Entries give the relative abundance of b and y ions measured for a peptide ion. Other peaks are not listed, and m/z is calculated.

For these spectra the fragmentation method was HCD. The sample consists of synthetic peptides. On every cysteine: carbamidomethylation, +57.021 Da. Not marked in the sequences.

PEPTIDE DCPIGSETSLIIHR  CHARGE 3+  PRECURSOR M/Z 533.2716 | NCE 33
156.59 1 [y2^2]
175.12 28 [y1]
213.13 3 [y3^2]
269.68 5 [y4^2]
276.06 65 [b2]
312.18 28 [y2]
326.22 2 [y5^2]
369.73 3 [y6^2]
373.12 3 [b3]
420.26 4 [y7^2]
425.26 49 [y3]
484.78 3 [y8^2]
486.20 2 [b4]
528.30 5 [y9^2]
538.35 42 [y4]
556.81 53 [y10^2]
613.35 19 [y11^2]
651.43 16 [y5]
661.88 100 [y12^2]
738.46 24 [y6]
839.51 24 [y7]
968.55 10 [y8]
1055.58 9 [y9]
1112.61 66 [y10]
1225.69 9 [y11]

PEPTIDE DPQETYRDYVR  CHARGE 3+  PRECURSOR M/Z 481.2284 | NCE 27
175.12 4 [y1]
213.09 9 [b2]
274.19 2 [y2]
341.15 3 [b3]
354.69 6 [y5^2]
436.22 14 [y6^2]
445.70 1 [b7^2]
486.75 29 [y7^2]
503.22 1 [b8^2]
551.27 72 [y8^2]
552.28 10 [y4]
571.24 1 [b5]
615.30 100 [y9^2]
634.28 1 [b10^2]
663.83 12 [y10^2]

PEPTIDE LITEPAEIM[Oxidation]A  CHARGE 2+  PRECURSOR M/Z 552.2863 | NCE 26
227.18 68 [b2]
237.09 93 [y2]
328.22 17 [b3]
350.17 49 [y3]
457.27 24 [b4]
479.22 5 [y4]
550.25 3 [y5]
625.36 8 [b6]
647.31 100 [y6]
754.40 54 [b7]
776.35 7 [y7]
867.48 41 [b8]
877.40 31 [y8]
990.48 3 [y9]
1014.52 3 [b9]

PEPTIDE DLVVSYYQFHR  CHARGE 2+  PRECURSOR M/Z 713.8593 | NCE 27
175.12 11 [y1]
229.12 93 [b2]
312.18 10 [y2]
328.19 88 [b3]
375.69 1 [y5^2]
427.26 13 [b4]
457.22 4 [y6^2]
459.25 10 [y3]
500.74 15 [y7^2]
514.29 5 [b5]
550.27 32 [y8^2]
587.30 13 [y4]
599.80 26 [y9^2]
656.35 3 [y10^2]
677.35 1 [b6]
750.37 29 [y5]
840.41 1 [b7]
913.43 27 [y6]
968.47 1 [b8]
1000.46 100 [y7]
1099.53 65 [y8]
1115.54 1 [b9]
1198.60 10 [y9]
1252.60 2 [b10]

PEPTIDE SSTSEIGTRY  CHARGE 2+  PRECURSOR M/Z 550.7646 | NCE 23
175.07 17 [b2]
182.08 11 [y1]
276.12 5 [b3]
338.18 6 [y2]
363.15 6 [b4]
369.69 1 [y6^2]
413.21 4 [y7^2]
439.23 11 [y3]
463.73 24 [y8^2]
492.19 19 [b5]
496.25 100 [y4]
507.25 2 [y9^2]
605.28 13 [b6]
609.34 70 [y5]
662.30 2 [b7]
738.38 39 [y6]
825.41 58 [y7]
919.45 8 [b9]
926.46 37 [y8]
1013.49 2 [y9]

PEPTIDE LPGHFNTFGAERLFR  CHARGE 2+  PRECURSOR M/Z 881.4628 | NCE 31
175.12 100 [y1]
211.14 13 [b2]
322.19 16 [y2]
405.22 27 [b4]
435.27 21 [y3]
552.29 13 [b5]
591.37 18 [y4]
666.34 8 [b6]
679.35 13 [y11^2]
747.88 47 [y12^2]
767.38 9 [b7]
776.39 21 [y13^2]
824.92 91 [y14^2]
848.47 22 [y7]

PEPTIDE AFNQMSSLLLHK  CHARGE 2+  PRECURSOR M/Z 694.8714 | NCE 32
147.11 19 [y1]
219.11 47 [b2]
284.17 79 [y2]
333.16 24 [b3]
397.26 40 [y3]
461.21 19 [b4]
464.77 2 [y8^2]
510.34 26 [y4]
528.80 4 [y9^2]
585.82 18 [y10^2]
592.25 9 [b5]
623.42 14 [y5]
659.35 7 [y11^2]
679.29 1 [b6]
710.46 30 [y6]
797.49 100 [y7]
879.40 2 [b8]
928.53 84 [y8]
992.49 2 [b9]
1056.59 21 [y9]
1105.57 1 [b10]
1170.63 29 [y10]
1242.63 1 [b11]

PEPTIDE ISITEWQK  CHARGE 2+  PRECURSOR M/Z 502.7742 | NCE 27
147.11 4 [y1]
201.12 34 [b2]
275.17 5 [y2]
314.21 1 [b3]
346.17 1 [y5^2]
402.72 11 [y6^2]
415.26 2 [b4]
446.23 1 [y7^2]
461.25 11 [y3]
590.29 14 [y4]
691.34 62 [y5]
804.43 69 [y6]
858.44 1 [b7]
891.46 100 [y7]